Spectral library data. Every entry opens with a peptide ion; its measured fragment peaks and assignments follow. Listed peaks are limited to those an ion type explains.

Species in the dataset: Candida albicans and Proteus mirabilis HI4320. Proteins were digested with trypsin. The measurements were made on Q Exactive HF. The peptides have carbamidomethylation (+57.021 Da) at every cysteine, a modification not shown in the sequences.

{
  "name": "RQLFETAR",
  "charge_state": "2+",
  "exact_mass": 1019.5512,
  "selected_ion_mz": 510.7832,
  "mzs": [120.081, 145.098, 157.108, 158.092, 173.092, 175.119, 229.130, 246.156, 268.140, 277.118, 285.166, 330.179, 347.203, 370.257, 381.223, 398.250, 476.245, 502.269, 517.323, 528.294, 545.319, 623.313, 646.364, 674.359, 736.398, 747.411, 757.400, 775.408, 818.449, 846.443, 864.455],
  "intensities": [38, 7, 48, 34, 7, 100, 15, 13, 23, 6, 8, 7, 30, 8, 8, 19, 11, 16, 9, 10, 15, 20, 17, 36, 29, 9, 9, 18, 25, 11, 30],
  "annotation": ["immonium F", "internal TA-CO", "y1-H2O", "y1-NH3", "internal TA", "y1", "y2-NH3", "y2", "b2-NH3", "internal FE", "b2", "y3-NH3", "y3", "a3", "b3-NH3", "b3", "y4", "p-NH3²⁺", "a4", "b4-NH3", "b4", "y5", "a5", "b5", "y6", "a6", "b6-H2O", "b6", "a7", "b7", "y7"]
}
Probability correct: 0.99

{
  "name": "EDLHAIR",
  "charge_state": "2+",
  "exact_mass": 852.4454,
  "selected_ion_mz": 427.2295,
  "mzs": [158.093, 175.119, 217.082, 227.066, 245.077, 248.653, 271.176, 288.203, 322.188, 359.240, 477.210, 479.273, 496.299, 609.386],
  "intensities": [21, 100, 9, 13, 14, 41, 12, 22, 11, 97, 8, 7, 54, 13],
  "annotation": ["y1-NH3", "y1", "a2", "b2-H2O", "b2", "y4²⁺", "y2-NH3", "y2", "internal LHA", "y3", "b4-H2O", "y4-NH3", "y4", "y5"]
}
Probability correct: 0.99

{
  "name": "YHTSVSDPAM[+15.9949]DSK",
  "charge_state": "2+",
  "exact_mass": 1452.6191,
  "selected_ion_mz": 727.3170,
  "mzs": [129.102, 130.086, 136.075, 147.113, 169.097, 216.135, 234.145, 239.113, 263.069, 273.134, 301.129, 316.133, 349.170, 384.170, 402.176, 431.159, 471.198, 489.212, 496.204, 518.190, 567.242, 570.266, 600.298, 646.287, 664.296, 715.323, 772.326, 790.337, 866.358, 901.420, 988.461, 1052.452, 1089.506, 1153.505],
  "intensities": [8, 4, 5, 6, 2, 3, 16, 10, 2, 20, 100, 4, 5, 3, 10, 8, 4, 2, 5, 2, 3, 3, 39, 4, 32, 2, 5, 2, 3, 3, 6, 4, 8, 5],
  "annotation": ["y1-H2O", "y1-NH3", "immonium Y", "y1", "internal PA", "y2-H2O", "y2", "internal HT", "internal M[+15.9949]D", "a2", "b2", "internal PAM[+15.9949]", "y3", "b3-H2O", "b3", "internal DPAM[+15.9949]", "b4-H2O", "b4", "y4", "internal PAM[+15.9949]DS", "y5", "b5-H2O", "y6-CH4SO", "y6-H2O", "y6", "y7-CH4SO", "b7-H2O", "b7", "y8", "y9-CH4SO", "y10-CH4SO", "y10", "y11-CH4SO", "y11"]
}
Probability correct: 0.99

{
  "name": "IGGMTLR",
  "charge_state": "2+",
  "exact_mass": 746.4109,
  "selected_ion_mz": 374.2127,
  "mzs": [143.118, 158.093, 171.113, 175.119, 187.145, 215.140, 228.135, 246.091, 271.177, 272.106, 288.203, 290.119, 347.139, 372.224, 389.252, 442.214, 520.290, 577.312, 617.312, 634.334],
  "intensities": [8, 9, 10, 34, 12, 7, 3, 7, 11, 3, 4, 6, 9, 7, 6, 4, 4, 22, 6, 100],
  "annotation": ["a2", "y1-NH3", "b2", "y1", "internal TL-CO", "internal TL", "b3", "internal GGM", "y2-NH3", "internal GMT-H2O", "y2", "internal GMT", "internal GGMT", "y3-NH3", "y3", "b5-H2O", "y4", "y5", "y6-NH3", "y6"]
}
Probability correct: 0.99